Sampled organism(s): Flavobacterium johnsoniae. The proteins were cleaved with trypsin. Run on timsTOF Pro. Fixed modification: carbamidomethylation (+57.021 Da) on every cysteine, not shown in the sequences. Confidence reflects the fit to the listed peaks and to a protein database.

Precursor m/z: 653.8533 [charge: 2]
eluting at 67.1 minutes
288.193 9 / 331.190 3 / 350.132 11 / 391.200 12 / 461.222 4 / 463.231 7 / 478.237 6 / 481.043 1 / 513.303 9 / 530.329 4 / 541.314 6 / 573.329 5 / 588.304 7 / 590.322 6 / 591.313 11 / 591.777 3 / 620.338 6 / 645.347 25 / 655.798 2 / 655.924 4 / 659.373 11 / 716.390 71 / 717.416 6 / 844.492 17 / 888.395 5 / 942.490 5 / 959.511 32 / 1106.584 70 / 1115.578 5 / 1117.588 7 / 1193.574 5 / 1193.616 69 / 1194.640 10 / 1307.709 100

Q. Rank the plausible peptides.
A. ISFDKGEEIIR
Confidence: firm, 99%

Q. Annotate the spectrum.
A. 530.329 (y4) | 659.373 (y5) | 716.390 (y6) | 844.492 (y7) | 959.511 (y8) | 1106.584 (y9) | 1193.616 (y10) | 591.313 (b5) | 513.303 (y4-NH3) | 942.490 (y8-NH3) | 588.304 (y10-H2O++) | 645.347 (p-NH3++) | 350.132 (int(SFD)) | 391.200 (int(FDK))

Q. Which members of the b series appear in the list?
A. b5.

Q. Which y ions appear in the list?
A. y4, y5, y6, y7, y8, y9 and y10.